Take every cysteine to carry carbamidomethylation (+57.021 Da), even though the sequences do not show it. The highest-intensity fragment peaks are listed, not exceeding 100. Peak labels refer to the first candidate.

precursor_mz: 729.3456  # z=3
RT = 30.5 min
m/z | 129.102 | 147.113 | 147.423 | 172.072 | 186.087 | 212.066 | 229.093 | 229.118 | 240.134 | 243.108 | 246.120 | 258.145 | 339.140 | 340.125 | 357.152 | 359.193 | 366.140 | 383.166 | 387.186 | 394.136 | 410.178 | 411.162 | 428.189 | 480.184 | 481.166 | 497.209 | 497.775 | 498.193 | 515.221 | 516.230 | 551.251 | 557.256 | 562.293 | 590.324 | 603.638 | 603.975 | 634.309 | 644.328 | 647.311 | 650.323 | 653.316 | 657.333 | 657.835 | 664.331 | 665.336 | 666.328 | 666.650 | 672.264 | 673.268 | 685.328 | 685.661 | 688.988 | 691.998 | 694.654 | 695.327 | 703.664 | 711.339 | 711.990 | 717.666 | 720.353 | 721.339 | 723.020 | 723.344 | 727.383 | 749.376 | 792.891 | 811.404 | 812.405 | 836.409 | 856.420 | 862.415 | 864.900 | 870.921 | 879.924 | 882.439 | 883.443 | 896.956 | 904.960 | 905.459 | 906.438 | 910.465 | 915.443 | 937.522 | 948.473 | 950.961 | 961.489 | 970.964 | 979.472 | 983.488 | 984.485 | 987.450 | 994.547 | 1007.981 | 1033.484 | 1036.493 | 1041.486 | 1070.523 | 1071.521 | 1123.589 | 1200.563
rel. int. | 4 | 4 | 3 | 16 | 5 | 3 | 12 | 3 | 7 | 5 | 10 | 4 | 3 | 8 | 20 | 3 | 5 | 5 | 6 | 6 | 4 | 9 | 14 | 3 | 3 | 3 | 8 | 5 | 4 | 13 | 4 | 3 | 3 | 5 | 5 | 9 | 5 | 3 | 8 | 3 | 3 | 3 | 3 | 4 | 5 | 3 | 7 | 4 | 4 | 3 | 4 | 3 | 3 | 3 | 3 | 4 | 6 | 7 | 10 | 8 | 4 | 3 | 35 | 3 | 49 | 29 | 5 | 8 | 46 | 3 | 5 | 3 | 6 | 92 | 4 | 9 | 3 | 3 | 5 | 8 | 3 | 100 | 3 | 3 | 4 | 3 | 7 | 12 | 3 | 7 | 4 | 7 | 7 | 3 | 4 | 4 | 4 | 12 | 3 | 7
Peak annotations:
590.324,y5
727.383,y6
937.522,y8
994.547,y9
497.775,y9(2+)
1123.589,y10
562.293,y10(2+)
749.376,y13(2+)
792.891,y14(2+)
836.409,y15(2+)
879.924,y16(2+)
915.443,y17(2+)
979.472,y18(2+)
653.316,y18(3+)
1007.981,y19(2+)
1036.493,y20(2+)
172.072,b2
229.093,b3
357.152,b4
428.189,b5
515.221,b6
870.921,y16-H2O(2+)
906.438,y17-H2O(2+)
970.964,y18-NH3(2+)
212.066,b3-NH3
339.140,b4-H2O
340.125,b4-NH3
410.178,b5-H2O
411.162,b5-NH3
497.209,b6-H2O
498.193,b6-NH3
672.264,b8-NH3
723.344,parent-H2O(3+)
186.087,int GQ
243.108,int GGQ
Candidates, best first:
1) NGGQASSSPNYEGPLHSLQSR (confidence 99%)
Mods: none | Theoretical neutral mass: 2185.0148 Da | Error: +0.1 ppm | Bond coverage: 13 of 20 | Stretches of unproven order: P9-Y11, P14-L15, S17-R21

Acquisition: Precursor fragmentation: HCD. Source: synthetic peptides.